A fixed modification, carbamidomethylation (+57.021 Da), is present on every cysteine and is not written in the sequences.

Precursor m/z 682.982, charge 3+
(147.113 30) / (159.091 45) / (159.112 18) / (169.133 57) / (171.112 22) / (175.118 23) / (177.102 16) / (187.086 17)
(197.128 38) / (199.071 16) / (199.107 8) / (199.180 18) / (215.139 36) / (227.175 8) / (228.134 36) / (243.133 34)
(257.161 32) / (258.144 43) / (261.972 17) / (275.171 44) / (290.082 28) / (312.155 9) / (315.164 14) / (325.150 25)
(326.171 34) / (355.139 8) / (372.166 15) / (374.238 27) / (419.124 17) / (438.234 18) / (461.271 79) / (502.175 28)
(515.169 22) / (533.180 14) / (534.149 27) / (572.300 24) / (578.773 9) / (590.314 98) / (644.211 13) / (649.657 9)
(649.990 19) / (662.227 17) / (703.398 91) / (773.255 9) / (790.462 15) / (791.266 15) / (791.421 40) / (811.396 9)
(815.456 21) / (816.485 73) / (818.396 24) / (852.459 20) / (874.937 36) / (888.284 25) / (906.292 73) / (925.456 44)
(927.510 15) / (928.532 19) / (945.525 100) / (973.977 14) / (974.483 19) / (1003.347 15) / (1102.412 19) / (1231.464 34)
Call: EGWCEEDPVEILESVQK
Conf.: secure, 99%
Chemical formula: C88H135N21O33S
Bonds covered: 13 of 16
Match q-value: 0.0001
Source protein: Probable glycerol kinase (TRIADDRAFT_20207, B3RIG4)
Location: 46-62
Measured neutral mass: 2045.924 Da
Residues whose order the peaks leave open: E1-C4
Annotated peaks:
(147.113 30) (y1) / (159.091 45) (Imm-W) / (159.112 18) (?) / (169.133 57) (PV-CO internal) / (171.112 22) (?) / (175.118 23) (?) / (177.102 16) (?) / (187.086 17) (?)
(197.128 38) (PV internal) / (199.071 16) (?) / (199.107 8) (?) / (199.180 18) (IL-CO internal) / (215.139 36) (EI-CO internal) / (227.175 8) (IL internal) / (228.134 36) (VQ internal) / (243.133 34) (EI internal)
(257.161 32) (y2-H2O) / (258.144 43) (y2-NH3) / (261.972 17) (?) / (275.171 44) (y2) / (290.082 28) (CE internal) / (312.155 9) (DPV internal) / (315.164 14) (SVQ internal) / (325.150 25) (?)
(326.171 34) (PVE internal) / (355.139 8) (b3-H2O) / (372.166 15) (?) / (374.238 27) (y3) / (419.124 17) (CEE internal) / (438.234 18) (?) / (461.271 79) (y4) / (502.175 28) (?)
(515.169 22) (b4-H2O) / (533.180 14) (b4) / (534.149 27) (CEED internal) / (572.300 24) (y5-H2O) / (578.773 9) (?) / (590.314 98) (y5) / (644.211 13) (b5-H2O) / (649.657 9) (?)
(649.990 19) (?) / (662.227 17) (b5) / (703.398 91) (y6) / (773.255 9) (b6-H2O) / (790.462 15) (?) / (791.266 15) (b6) / (791.421 40) (?) / (811.396 9) (?)
(815.456 21) (?) / (816.485 73) (y7) / (818.396 24) (?) / (852.459 20) (?) / (874.937 36) (?) / (888.284 25) (b7-H2O) / (906.292 73) (b7) / (925.456 44) (?)
(927.510 15) (y8-H2O) / (928.532 19) (?) / (945.525 100) (y8) / (973.977 14) (?) / (974.483 19) (?) / (1003.347 15) (b8) / (1102.412 19) (b9) / (1231.464 34) (b10)

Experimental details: Sampled organism(s): Trichoplax sp. H2. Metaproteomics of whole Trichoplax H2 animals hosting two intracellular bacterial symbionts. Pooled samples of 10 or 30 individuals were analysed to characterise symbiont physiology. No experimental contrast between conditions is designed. Sample conditions: material: whole animals. enzyme=trypsin. Fragmentation: HCD; instrument: Q Exactive.